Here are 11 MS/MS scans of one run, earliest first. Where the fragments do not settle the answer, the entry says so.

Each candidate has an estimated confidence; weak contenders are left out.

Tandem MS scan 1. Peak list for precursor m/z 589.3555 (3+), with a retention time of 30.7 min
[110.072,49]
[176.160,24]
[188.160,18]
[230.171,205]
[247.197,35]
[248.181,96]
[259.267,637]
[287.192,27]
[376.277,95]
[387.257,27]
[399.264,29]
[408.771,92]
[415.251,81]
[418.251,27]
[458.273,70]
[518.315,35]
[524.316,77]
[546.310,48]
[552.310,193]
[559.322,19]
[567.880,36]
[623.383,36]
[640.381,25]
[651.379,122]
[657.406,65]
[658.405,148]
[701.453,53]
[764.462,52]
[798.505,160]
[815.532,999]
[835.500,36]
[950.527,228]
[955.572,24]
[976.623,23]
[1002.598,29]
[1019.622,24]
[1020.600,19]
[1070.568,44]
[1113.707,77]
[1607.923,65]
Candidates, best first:
#1 [TMT6plex]-GQHVIADPSVRK[TMT6plex] selected as M+1 (high)
Interpreted peaks:
ion	m/z
imm(H)	110.072
whole tag	230.171
b1	287.192
y1	376.277
a2	387.257
y5-H2O²⁺	399.264
b2	415.251
b6²⁺	418.251
a3	524.316
b3	552.310
a4	623.383
b4	651.379
y4-NH3	701.453
b5	764.462
y5-NH3	798.505
y5	815.532
b6	835.500
b7	950.527

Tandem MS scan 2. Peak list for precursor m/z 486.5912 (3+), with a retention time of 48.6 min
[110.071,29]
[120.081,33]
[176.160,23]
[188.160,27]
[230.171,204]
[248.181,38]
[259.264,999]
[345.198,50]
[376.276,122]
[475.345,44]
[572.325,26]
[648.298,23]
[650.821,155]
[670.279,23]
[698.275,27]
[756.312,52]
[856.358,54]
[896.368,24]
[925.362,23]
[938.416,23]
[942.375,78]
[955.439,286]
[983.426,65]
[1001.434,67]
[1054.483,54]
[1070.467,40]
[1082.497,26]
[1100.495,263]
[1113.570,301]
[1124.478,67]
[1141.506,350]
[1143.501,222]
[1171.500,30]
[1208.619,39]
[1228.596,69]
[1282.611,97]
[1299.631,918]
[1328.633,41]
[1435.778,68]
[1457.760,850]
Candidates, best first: no peptide assigned

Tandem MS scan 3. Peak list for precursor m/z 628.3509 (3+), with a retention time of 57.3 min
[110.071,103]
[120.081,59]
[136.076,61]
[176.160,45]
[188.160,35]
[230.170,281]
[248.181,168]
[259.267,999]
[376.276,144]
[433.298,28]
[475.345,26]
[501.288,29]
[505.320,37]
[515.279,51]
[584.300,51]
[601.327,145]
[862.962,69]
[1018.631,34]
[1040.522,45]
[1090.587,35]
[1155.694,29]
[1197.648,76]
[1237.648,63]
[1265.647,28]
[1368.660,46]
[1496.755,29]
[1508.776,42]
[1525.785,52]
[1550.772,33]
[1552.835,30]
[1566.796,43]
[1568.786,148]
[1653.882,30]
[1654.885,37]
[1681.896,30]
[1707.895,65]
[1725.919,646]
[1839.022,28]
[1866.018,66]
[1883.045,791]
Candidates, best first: no peptide assigned

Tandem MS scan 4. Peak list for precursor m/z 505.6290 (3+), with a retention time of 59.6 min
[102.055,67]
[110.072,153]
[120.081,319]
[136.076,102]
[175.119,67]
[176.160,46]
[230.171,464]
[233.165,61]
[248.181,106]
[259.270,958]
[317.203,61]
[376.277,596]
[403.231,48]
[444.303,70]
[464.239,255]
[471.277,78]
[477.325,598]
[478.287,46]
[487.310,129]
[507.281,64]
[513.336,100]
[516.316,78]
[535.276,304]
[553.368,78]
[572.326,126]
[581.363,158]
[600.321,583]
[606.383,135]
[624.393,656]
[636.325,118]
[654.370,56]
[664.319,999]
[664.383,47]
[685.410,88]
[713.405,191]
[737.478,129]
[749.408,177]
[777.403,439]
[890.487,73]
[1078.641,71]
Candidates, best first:
#1 [TMT6plex]-SM[Oxidation]AEIIFTK[TMT6plex] selected as M+1 (high)
Interpreted peaks:
ion	m/z
imm(E)	102.055
imm(F)	120.081
whole tag	230.171
b1	317.203
y1	376.277
b2	464.239
b3-CH4SO	471.277
y2	477.325
a3	507.281
b3	535.276
b4-CH4SO	600.321
y3-H2O	606.383
y3	624.393
a4	636.325
b4	664.319
b5-CH4SO	713.405
y4	737.478
a5	749.408
b5	777.403
b6	890.487

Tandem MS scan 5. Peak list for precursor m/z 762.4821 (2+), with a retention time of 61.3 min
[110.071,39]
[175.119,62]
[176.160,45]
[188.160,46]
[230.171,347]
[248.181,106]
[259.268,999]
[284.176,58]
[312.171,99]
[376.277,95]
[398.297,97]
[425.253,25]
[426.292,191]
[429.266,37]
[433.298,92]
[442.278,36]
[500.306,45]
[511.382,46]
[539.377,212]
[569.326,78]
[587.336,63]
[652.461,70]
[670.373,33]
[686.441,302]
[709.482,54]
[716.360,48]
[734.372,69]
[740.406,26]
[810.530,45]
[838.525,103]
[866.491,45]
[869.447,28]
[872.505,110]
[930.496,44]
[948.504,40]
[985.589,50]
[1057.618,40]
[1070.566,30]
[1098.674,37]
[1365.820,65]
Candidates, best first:
#1 [TMT6plex]-PVLIGEPGVGK[TMT6plex] (high)
Interpreted peaks:
ion	m/z
whole tag	230.171
y1	376.277
a2	398.297
b2	426.292
y2	433.298
a3	511.382
b3	539.377
b4	652.461
y5	686.441
b5	709.482
a6	810.530
b6	838.525
y7	872.505
y8	985.589
y9	1098.674

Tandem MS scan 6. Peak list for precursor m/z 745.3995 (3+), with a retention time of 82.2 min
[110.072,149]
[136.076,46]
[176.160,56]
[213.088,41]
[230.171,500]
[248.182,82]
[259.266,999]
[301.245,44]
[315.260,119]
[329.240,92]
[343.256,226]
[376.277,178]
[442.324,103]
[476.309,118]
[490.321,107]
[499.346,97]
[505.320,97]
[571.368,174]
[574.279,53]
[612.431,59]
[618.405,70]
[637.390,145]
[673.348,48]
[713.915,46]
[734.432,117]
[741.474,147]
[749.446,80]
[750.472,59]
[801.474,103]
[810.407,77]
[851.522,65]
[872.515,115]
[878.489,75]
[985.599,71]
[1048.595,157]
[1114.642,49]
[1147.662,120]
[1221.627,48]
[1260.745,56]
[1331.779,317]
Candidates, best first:
#1 [TMT6plex]-VFPLDTN[Deamidated]N[Deamidated]HNTLFGGK[TMT6plex] (very low)
#2 [TMT6plex]-VFPLDTNN[Deamidated]HN[Deamidated]TLFGGK[TMT6plex] (very low)
#3 [TMT6plex]-VFPLDTN[Deamidated]NHN[Deamidated]TLFGGK[TMT6plex] (very low)
The site of the modification is ambiguous.
Interpreted peaks (best match):
ion	m/z
imm(H)	110.072
whole tag	230.171
a1	301.245
b1	329.240
y1	376.277
b2	476.309
y3	490.321
y4	637.390
y5	750.472
b5	801.474
y6	851.522

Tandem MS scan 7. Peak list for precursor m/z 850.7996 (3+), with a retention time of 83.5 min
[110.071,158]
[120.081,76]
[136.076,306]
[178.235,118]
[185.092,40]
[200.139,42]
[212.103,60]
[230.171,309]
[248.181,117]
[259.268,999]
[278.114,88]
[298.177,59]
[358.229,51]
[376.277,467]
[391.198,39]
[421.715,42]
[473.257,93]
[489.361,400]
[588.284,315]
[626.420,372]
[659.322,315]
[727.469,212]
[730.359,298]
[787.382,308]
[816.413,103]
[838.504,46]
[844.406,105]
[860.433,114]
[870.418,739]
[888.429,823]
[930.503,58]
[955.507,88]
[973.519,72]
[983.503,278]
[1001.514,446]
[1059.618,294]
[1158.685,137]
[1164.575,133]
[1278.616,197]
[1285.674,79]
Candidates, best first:
#1 [TMT6plex]-QDDAAGTLYNIVGFQTHLK[TMT6plex] selected as M+1 (high)
Interpreted peaks:
ion	m/z
imm(H)	110.071
imm(F)	120.081
imm(Y)	136.076
whole tag	230.171
int. YN	278.114
b1	358.229
y1	376.277
int. LYN	391.198
b2	473.257
y2	489.361
b3	588.284
y3	626.420
b4	659.322
y4	727.469
b5	730.359
b6	787.382
y5-NH3	838.504
a7	860.433
b7-H2O	870.418
b7	888.429
a8	973.519
b8-H2O	983.503
b8	1001.514
y7	1059.618
y8	1158.685
b9	1164.575
b10	1278.616

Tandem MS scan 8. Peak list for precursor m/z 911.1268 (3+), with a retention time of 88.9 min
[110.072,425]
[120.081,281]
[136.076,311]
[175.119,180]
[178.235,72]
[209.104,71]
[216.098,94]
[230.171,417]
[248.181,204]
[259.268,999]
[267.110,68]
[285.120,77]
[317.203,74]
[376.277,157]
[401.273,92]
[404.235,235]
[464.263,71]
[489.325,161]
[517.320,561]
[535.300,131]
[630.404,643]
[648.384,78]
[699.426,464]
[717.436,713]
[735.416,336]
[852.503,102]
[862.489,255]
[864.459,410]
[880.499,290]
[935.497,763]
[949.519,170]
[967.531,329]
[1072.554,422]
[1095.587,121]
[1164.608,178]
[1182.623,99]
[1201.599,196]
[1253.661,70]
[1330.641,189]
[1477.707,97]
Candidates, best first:
#1 [TMT6plex]-SSIISYSQSAFEEHAESIAAFAR selected as M+1 (high)
Interpreted peaks:
ion	m/z
imm(H)	110.072
imm(F)	120.081
imm(Y)	136.076
y1	175.119
int. HA	209.104
int. SQ	216.098
whole tag	230.171
int. EH	267.110
b1	317.203
b2	404.235
y4	464.263
a3	489.325
b3	517.320
y5	535.300
b4	630.404
y6	648.384
b5-H2O	699.426
b5	717.436
y7	735.416
a6	852.503
b6-H2O	862.489
y8	864.459
b6	880.499
y9	935.497
b7-H2O	949.519
b7	967.531
y10	1072.554
b8	1095.587
b9-H2O	1164.608
b9	1182.623
y11	1201.599
b10	1253.661
y12	1330.641
y13	1477.707

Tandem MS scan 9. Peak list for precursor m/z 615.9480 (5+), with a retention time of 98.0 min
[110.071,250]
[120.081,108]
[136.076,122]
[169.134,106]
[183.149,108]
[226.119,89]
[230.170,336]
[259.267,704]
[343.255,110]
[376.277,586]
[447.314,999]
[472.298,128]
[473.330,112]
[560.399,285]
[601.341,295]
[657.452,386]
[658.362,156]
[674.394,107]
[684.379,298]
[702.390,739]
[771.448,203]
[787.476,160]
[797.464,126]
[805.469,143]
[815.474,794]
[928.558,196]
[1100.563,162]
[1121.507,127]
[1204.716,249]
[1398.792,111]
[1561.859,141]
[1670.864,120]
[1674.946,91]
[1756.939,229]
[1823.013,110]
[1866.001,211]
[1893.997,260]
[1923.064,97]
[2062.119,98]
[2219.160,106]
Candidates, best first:
#1 [TMT6plex]-IEETLIQPTFIYGHPVEISPLAK[TMT6plex] with a sodium ion in place of a proton (+21.982 Da); the site is not settled (fairly high)
Interpreted peaks:
ion	m/z
imm(H)	110.071
imm(F)	120.081
imm(Y)	136.076
int. QP	226.119
whole tag	230.170
b1	343.255
y1	376.277
y2	447.314
b2	472.298
y3	560.399
b3	601.341
y4	657.452
a4	674.394
b4-H2O	684.379
b4	702.390
a5	787.476
b5-H2O	797.464
b5	815.474
b6	928.558
y9	1204.716
y11	1398.792
y12	1561.859
y13	1674.946
y15	1923.064
b17	2219.160

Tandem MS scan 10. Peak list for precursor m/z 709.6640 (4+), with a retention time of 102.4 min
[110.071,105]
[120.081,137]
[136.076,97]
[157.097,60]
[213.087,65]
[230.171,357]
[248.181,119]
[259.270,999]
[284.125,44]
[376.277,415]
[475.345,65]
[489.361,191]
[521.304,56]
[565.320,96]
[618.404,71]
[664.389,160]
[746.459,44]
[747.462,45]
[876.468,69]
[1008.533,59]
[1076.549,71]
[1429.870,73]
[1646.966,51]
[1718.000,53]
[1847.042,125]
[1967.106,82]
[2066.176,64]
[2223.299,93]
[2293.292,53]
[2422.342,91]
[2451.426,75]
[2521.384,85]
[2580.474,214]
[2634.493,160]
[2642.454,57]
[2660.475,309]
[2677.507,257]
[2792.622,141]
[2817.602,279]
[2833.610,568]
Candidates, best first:
#1 [TMT6plex]-TFSVPDAEVLK[TMT6plex]AEIQQELK[TMT6plex] selected as M+3 (fairly high)
#2 [TMT6plex]-TFSVPDAEVLK[TMT6plex]AEIQ[Deamidated]QELK[TMT6plex] selected as M+2 (very low)
The extra dalton could be deamidation or an isotope peak.
Interpreted peaks (best match):
ion	m/z
imm(F)	120.081
whole tag	230.171
int. PDA	284.125
y1	376.277
y2	489.361
b3	565.320
y3	618.404
b4	664.389
y4	746.459
y4 iso1	747.462
b6	876.468
b8	1076.549

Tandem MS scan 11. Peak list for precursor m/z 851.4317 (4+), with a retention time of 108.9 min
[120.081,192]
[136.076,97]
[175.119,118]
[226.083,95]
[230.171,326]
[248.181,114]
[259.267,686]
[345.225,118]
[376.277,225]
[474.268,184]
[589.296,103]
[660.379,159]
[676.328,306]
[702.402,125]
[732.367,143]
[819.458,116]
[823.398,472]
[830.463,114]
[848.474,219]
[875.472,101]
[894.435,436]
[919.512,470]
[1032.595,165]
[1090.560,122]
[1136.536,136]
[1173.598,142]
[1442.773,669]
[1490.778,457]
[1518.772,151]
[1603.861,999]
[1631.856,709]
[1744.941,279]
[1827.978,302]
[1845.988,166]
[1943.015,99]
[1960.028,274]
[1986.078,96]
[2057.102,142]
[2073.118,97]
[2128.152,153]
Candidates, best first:
#1 [TMT6plex]-SITESQNTTLMM[Oxidation]IITNLENQAFSDELGR selected as M+1 (low)
#2 [TMT6plex]-SITESQNTTLM[Oxidation]MIITNLENQAFSDELGR selected as M+1 (low)
The site of the modification is ambiguous.
Interpreted peaks (best match):
ion	m/z
imm(F)	120.081
y1	175.119
whole tag	230.171
y3	345.225
y4	474.268
y5	589.296
b4	660.379
y6	676.328
y7	823.398
b6	875.472
y8	894.435
b8	1090.560
y10	1136.536
b9-H2O	1173.598
b12-CH4SO	1518.772
b13-CH4SO	1631.856
b14-CH4SO	1744.941
b15-CH4SO	1845.988
b16-CH4SO	1960.028
b17-CH4SO	2073.118

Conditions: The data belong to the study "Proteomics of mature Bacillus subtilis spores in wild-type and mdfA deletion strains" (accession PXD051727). The sample was obtained from Bacillus subtilis PY79. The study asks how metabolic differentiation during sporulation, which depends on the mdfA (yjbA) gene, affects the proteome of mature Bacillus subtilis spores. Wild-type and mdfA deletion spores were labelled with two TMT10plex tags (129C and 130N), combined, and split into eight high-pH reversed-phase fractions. Experimental condition: strain: PY79; material: mature spores; extract: high pH reversed-phase peptide fraction; fraction: 5. The peptides come from proteins digested with trypsin. Instrument = Orbitrap Fusion.